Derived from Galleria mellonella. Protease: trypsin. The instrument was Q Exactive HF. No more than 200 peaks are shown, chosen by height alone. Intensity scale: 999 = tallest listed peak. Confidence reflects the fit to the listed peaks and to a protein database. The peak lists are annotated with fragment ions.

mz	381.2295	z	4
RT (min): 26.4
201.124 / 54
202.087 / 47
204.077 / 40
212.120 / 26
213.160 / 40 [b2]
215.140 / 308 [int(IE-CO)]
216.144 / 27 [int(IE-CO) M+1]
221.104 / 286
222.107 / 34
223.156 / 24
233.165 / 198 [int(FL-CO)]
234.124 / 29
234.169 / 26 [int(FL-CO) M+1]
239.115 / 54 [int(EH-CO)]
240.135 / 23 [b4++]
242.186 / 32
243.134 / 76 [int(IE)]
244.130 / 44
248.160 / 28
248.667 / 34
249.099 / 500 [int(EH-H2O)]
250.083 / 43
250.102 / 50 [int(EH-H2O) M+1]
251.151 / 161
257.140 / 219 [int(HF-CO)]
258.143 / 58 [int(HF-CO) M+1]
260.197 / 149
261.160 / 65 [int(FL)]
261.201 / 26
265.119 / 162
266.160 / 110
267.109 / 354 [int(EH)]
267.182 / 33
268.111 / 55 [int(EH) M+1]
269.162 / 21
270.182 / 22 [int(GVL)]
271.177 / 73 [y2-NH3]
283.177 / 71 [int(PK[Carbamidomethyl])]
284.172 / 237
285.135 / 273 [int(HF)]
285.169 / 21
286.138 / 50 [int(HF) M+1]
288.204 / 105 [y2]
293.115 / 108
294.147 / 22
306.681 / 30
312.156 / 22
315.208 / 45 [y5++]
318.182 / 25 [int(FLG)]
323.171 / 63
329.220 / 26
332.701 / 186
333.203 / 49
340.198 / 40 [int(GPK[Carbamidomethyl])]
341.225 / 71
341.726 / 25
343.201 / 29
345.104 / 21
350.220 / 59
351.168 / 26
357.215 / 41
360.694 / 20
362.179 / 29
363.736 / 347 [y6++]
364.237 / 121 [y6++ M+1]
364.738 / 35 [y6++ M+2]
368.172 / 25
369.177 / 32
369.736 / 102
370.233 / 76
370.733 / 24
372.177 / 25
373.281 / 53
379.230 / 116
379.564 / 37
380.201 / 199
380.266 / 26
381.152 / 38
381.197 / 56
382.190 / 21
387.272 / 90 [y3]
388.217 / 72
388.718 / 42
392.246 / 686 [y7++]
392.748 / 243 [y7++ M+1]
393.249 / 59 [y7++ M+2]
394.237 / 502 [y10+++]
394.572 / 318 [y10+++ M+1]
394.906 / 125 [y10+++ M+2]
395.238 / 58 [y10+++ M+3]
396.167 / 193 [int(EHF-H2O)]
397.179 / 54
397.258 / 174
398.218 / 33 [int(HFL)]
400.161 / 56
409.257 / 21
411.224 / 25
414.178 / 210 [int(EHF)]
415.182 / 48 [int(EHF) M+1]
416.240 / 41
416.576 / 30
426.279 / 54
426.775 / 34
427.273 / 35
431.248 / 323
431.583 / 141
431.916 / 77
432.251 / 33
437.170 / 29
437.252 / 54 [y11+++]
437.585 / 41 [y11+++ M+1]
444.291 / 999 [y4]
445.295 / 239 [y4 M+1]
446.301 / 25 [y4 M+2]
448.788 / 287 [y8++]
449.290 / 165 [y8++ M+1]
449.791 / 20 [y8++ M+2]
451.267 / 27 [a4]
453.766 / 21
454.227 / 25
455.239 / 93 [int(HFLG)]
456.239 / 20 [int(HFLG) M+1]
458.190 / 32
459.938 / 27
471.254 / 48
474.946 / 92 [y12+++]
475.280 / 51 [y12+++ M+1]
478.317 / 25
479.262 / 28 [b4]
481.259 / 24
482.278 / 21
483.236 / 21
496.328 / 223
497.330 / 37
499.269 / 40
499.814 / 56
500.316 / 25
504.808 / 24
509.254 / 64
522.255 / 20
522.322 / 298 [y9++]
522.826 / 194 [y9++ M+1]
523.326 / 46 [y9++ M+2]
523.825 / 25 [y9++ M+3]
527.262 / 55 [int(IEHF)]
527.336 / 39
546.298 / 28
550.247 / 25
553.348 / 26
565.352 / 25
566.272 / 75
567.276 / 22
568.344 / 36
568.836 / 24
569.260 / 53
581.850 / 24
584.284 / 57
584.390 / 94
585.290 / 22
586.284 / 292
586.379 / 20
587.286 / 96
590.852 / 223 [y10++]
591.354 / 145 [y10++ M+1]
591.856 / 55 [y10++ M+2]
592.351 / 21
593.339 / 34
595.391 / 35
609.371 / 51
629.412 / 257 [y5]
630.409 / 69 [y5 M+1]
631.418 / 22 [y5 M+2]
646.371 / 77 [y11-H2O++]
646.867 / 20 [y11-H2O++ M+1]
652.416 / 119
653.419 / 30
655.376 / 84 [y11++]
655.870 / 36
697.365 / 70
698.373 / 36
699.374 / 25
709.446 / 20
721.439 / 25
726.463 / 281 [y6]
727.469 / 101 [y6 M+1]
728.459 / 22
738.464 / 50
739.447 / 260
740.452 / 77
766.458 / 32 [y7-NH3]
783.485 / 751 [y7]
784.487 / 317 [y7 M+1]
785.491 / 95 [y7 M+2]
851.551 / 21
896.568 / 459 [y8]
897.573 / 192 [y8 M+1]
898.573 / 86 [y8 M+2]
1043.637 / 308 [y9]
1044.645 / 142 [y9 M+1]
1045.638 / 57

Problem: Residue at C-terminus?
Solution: R = arginine.

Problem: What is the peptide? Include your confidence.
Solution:
1. VIEHFLGPK[Carbamidomethyl]GVLR - 90%

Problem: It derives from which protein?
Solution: Apolipophorin isoform X1 (LOC113521068, A0A6J1X726), residues 670 to 682.

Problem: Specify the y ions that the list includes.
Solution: y2, y3, y4, y5, y6, y7, y8, y9, y10, y11 and y12.